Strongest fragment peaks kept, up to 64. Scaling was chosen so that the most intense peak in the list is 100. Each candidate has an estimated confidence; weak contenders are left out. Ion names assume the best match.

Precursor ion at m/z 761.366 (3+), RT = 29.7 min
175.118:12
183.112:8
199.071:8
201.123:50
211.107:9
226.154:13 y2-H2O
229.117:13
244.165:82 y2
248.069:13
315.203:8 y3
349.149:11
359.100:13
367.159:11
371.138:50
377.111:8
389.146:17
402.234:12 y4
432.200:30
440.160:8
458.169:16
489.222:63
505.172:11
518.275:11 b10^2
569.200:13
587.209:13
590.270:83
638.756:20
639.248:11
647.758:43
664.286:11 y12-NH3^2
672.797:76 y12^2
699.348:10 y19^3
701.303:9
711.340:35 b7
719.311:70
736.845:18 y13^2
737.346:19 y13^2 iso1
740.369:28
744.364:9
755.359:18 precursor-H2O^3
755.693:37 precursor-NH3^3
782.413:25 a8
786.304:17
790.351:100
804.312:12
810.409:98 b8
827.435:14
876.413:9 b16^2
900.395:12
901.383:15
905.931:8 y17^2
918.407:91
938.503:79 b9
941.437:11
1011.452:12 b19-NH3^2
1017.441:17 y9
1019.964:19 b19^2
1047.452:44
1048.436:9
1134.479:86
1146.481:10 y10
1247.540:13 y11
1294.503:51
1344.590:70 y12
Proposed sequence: ADREPAAVKPTENNEEESAPK
Confidence in the match: confident, 99%
Mods: none; Intensity explained: 39%; Cleavages seen: 12 of 20; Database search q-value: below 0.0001; From protein: Eukaryotic translation initiation factor 5B (Eif5b, A0A8C2LV21); Position in protein: 74-94; Protein's organism: Cricetulus griseus; Residues the ladder does not order: A1-D2, R3-E4, P5-A7, N13-E16, P20-K21
Looks chimeric with: EVC[Carbamidomethyl]SEQAETGPC[Carbamidomethyl]R/2 at m/z 761.81, with 175.118 y1, 229.117 b2, 389.146 b3, 432.200 y3, 489.222 y4, 590.270 y5, 719.311 y6, 790.351 y7, 804.312 b7, 918.407 y8, 1047.452 y9, 1134.479 y10

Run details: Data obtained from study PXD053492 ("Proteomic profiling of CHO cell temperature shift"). Sample origin: Cricetulus griseus. Sample conditions: strain: CHO-K1 (monoclonal antibody producing); material: cells; medium: SFM-II; treatment: temperature shift to 31 °C. Digest: trypsin. Acquired on Orbitrap Eclipse with HCD.